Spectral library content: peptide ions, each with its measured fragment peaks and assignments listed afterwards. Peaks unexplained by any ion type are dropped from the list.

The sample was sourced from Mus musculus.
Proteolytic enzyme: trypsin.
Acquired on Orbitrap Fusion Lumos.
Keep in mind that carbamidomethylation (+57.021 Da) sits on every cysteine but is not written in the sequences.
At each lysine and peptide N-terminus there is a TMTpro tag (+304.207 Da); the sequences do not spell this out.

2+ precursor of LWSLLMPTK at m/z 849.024
104.05	8	imm. M
159.09	7	imm. W
305.22	47	cleaved tag
390.30	42	a1
418.30	100	b1
451.32	28	y1
604.38	23	b2
649.42	76	y3
673.40	7	b3-H2O
691.41	26	b3
776.50	13	a4
780.46	14	y4
786.49	12	b4-H2O
804.50	33	b4
917.58	35	b5
Estimated confidence: almost certain

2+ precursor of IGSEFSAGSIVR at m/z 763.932
120.08	64	imm. F
175.12	100	y1
257.16	24	y2-NH3
305.22	96	cleaved tag
390.31	55	a1
418.30	76	b1
689.40	16	y7
691.40	55	b4
836.47	64	y8
838.47	19	b5
925.49	19	b6
965.50	24	y9
1053.56	15	b8
1109.56	94	y11
1122.58	17	b9-H2O
1140.59	27	b9
1352.73	19	b11
Estimated confidence: almost certain

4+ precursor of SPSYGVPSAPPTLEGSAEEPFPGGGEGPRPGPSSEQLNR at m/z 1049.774
112.09	4	imm. R-NH3
136.08	22	imm. Y
157.10	5	internal-GV
167.08	25	internal-PS-H2O
175.12	9	y1
185.09	6	internal-PS
238.12	27	internal-PSA-H2O
256.13	5	internal-PSA
278.15	6	internal-PPT-H2O
289.16	4	y2
296.16	15	internal-PPT
305.22	4	cleaved tag
364.26	4	a1
392.25	35	b1
409.25	6	internal-PPTL
530.31	11	y4
538.29	14	internal-PPTLE
558.32	9	b3-H2O
576.33	25	b3
595.31	4	internal-PPTLEG
697.86	12	y13 2+
711.40	8	a4
721.39	5	b4-H2O
739.40	15	b4
753.39	4	y14-H2O 2+
796.42	100	b5
867.50	31	a6
887.93	9	y18-NH3 2+
895.49	88	b6
969.98	5	y19 2+
1016.17	19	y30 3+
1018.51	52	y20 2+
1074.52	6	y21-NH3 2+
1079.57	10	b8
1083.03	11	y21 2+
1083.53	21	y21 2+ 13C
1122.62	5	a9
1132.61	6	b9-H2O
1147.55	10	y22 2+
1148.05	21	y22 2+ 13C
1150.61	15	b9
1183.07	10	y23 2+
1183.57	16	y23 2+ 13C
1255.09	25	y25 2+
1255.60	56	y25 2+ 13C
1311.12	6	y26-NH3 2+
1319.63	10	y26 2+
1466.72	4	y29-NH3 2+
1475.22	10	y29 2+
1475.73	25	y29 2+ 13C
1523.73	14	y30 2+
Estimated confidence: almost certain